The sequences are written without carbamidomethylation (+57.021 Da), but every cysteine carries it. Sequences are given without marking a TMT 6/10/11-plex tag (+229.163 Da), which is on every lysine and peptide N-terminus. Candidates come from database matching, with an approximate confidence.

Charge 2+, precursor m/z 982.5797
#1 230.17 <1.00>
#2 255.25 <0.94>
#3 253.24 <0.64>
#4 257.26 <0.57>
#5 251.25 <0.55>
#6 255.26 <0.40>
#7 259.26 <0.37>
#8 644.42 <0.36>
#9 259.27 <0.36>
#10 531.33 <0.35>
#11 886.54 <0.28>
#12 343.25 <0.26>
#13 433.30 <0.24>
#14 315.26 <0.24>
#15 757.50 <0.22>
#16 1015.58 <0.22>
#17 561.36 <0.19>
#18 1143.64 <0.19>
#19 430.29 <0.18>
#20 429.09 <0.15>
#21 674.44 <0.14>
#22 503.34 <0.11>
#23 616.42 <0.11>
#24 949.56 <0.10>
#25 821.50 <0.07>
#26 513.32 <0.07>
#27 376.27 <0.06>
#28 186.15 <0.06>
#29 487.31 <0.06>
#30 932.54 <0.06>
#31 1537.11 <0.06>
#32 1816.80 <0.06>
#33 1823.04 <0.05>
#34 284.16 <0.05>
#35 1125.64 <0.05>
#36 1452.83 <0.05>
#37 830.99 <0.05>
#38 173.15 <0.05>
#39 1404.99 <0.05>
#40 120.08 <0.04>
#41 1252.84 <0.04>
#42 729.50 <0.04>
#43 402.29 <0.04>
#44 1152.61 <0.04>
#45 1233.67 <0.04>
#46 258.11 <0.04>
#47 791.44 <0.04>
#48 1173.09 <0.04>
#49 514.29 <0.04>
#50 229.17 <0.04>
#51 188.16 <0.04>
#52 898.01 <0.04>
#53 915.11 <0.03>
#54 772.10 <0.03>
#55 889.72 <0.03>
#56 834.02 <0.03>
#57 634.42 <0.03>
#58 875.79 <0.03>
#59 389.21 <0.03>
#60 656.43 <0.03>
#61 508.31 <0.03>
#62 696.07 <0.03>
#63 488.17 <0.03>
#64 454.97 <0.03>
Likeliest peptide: ISTLLEEQFLQGK [99%]
Formula: C84[13C]8H152N18[15N]2O26
Theoretical neutral mass: 1963.1396 Da
Intensity explained: 47%
Cleavages seen: 12 of 12
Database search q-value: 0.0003
Neutral mass: 1963.145 Da
Peak labels:
m/z 376.27: y1
m/z 433.30: y2
m/z 561.36: y3
m/z 674.44: y4
m/z 821.50: y5
m/z 949.56: y6
m/z 343.25: b1
m/z 430.29: b2
m/z 531.33: b3
m/z 644.42: b4
m/z 757.50: b5
m/z 886.54: b6
m/z 1015.58: b7
m/z 1143.64: b8
m/z 656.43: y4-H2O
m/z 932.54: y6-NH3
m/z 513.32: b3-H2O
m/z 1125.64: b8-H2O
m/z 315.26: a1
m/z 402.29: a2
m/z 503.34: a3
m/z 616.42: a4
m/z 729.50: a5
m/z 389.21: int. QFL
m/z 120.08: immonium F
m/z 230.17: whole tag

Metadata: Sample origin: Cyprinodon variegatus. Sample conditions: run type: fraction series; material: liver; sex: male; TMT mix: 5 ethinyl estradiol 100 ng/L pools and 5 solvent control (DMSO) pools; time: 7 days exposure. The protease here was trypsin. The data come from LTQ Orbitrap Elite.